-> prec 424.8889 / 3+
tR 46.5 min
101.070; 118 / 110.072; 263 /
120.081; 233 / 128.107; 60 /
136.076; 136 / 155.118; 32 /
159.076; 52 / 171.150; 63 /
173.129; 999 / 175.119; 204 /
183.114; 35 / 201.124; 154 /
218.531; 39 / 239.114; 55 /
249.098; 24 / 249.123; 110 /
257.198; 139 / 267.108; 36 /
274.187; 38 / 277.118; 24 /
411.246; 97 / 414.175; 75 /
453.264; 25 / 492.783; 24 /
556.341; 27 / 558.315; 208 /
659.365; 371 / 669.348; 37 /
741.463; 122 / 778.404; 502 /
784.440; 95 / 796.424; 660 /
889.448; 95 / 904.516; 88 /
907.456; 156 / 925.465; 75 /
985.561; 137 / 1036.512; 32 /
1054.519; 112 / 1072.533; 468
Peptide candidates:
- TVFEHTFHVR, confident, 99%
Mods: none
Elemental formula: C59H85N17O15
Theoretical neutral mass: 1271.6411 Da
Intensity explained: 79%
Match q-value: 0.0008
Residues whose order the peaks leave open: T1-V2
Peak labels:
101.070; 118 "unknown" / 110.072; 263 "immonium H" /
120.081; 233 "immonium F" / 128.107; 60 "unknown" /
136.076; 136 "unknown" / 155.118; 32 "unknown" /
159.076; 52 "unknown" / 171.150; 63 "unknown" /
173.129; 999 "a2" / 175.119; 204 "y1" /
183.114; 35 "b2-H2O" / 201.124; 154 "b2" /
218.531; 39 "unknown" / 239.114; 55 "internal HT" /
249.098; 24 "internal EH-H2O" / 249.123; 110 "internal TF" /
257.198; 139 "unknown" / 267.108; 36 "internal EH" /
274.187; 38 "y2" / 277.118; 24 "internal FE" /
411.246; 97 "y3" / 414.175; 75 "internal FEH" /
453.264; 25 "unknown" / 492.783; 24 "unknown" /
556.341; 27 "unknown" / 558.315; 208 "y4" /
659.365; 371 "y5" / 669.348; 37 "unknown" /
741.463; 122 "unknown" / 778.404; 502 "y6-H2O" /
784.440; 95 "unknown" / 796.424; 660 "y6" /
889.448; 95 "unknown" / 904.516; 88 "unknown" /
907.456; 156 "y7-H2O" / 925.465; 75 "y7" /
985.561; 137 "unknown" / 1036.512; 32 "unknown" /
1054.519; 112 "y8-H2O" / 1072.533; 468 "y8"

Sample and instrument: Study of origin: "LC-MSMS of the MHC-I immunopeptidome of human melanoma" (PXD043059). The sample analysed here came from Homo sapiens. Experimental condition: extract: MHC class I immunoprecipitated peptides. The samples were not digested with a protease. Acquisition instrument: orbitrap.